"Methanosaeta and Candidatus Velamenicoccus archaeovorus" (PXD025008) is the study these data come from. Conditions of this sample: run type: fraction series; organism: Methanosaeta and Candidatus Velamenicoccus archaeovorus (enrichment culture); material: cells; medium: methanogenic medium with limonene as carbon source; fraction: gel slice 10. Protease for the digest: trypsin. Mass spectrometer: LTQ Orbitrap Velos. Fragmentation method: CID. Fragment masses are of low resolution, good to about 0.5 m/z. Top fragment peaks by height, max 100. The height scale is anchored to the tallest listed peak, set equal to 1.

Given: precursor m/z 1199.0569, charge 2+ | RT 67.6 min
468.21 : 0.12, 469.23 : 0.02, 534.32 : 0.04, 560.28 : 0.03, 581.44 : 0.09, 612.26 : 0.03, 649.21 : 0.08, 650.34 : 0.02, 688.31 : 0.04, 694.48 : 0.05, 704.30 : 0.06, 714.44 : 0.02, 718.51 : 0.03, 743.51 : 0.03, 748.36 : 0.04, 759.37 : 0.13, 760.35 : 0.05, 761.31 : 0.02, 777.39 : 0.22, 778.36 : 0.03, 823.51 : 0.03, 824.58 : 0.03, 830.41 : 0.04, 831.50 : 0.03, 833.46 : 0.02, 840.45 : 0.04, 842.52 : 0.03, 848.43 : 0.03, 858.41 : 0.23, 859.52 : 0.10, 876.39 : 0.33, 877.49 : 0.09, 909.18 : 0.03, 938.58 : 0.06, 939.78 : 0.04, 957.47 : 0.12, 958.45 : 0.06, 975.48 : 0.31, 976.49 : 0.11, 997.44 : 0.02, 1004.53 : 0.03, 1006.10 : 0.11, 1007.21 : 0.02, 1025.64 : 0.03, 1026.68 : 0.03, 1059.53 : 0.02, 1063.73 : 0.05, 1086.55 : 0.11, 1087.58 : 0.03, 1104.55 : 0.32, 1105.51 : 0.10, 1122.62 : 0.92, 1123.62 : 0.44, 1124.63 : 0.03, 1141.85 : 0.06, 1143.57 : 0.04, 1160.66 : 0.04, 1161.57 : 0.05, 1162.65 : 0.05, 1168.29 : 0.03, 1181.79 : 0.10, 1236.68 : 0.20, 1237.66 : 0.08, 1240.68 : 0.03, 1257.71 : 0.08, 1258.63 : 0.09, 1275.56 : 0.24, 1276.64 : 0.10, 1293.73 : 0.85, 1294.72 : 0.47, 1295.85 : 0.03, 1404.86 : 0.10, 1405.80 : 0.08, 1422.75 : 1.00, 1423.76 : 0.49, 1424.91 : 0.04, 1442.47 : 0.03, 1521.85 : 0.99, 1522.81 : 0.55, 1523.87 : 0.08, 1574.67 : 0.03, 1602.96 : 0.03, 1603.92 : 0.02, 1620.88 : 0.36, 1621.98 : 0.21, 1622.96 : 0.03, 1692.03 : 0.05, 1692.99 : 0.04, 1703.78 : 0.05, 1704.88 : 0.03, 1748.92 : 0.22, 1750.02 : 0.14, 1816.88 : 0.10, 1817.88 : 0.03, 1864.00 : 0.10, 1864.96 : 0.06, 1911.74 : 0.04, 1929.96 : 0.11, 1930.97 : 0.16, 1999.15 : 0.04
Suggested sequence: N(deam)GVDFDGAVVEGNPSDEIISYAK
Probability: 0.95
Calculated mass: 2396.1020 Da
Precursor error: -1.1 ppm
Matched intensity: 86%
Residues whose order the peaks leave open: N1-V3, S20-K23
Assignments: 468.21 is y4, 469.23 is y4 iso1, 534.32 is b5, 581.44 is y5, 649.21 is b6, 650.34 is b6 iso1, 688.31 is b7-18, 694.48 is y6, 759.37 is b8-18, 777.39 is b8, 778.36 is b8 iso1, 823.51 is y7, 848.43 is a9, 858.41 is b9-18, 859.52 is b9-18 iso1, 876.39 is b9, 877.49 is b9 iso1, 938.58 is y8, 957.47 is b10-18, 975.48 is b10, 976.49 is b10 iso1, 1006.10 is y19^2, 1025.64 is y9, 1063.73 is y20^2, 1086.55 is b11-18, 1104.55 is b11, 1105.51 is b11 iso1, 1122.62 is y10, 1123.62 is y10 iso1, 1143.57 is b12-18, 1161.57 is b12, 1236.68 is y11, 1237.66 is y11 iso1, 1257.71 is b13-18, 1258.63 is b13-17, 1275.56 is b13, 1293.73 is y12, 1294.72 is y12 iso1, 1422.75 is y13, 1423.76 is y13 iso1, 1521.85 is y14, 1522.81 is y14 iso1, 1574.67 is b16, 1620.88 is y15, 1621.98 is y15 iso1, 1692.03 is y16, 1692.99 is y16 iso1, 1703.78 is b17, 1704.88 is b17 iso1, 1748.92 is y17, 1750.02 is y17 iso1, 1816.88 is b18, 1817.88 is b18 iso1, 1864.00 is y18, 1864.96 is y18 iso1, 1929.96 is b19, 1930.97 is b19 iso1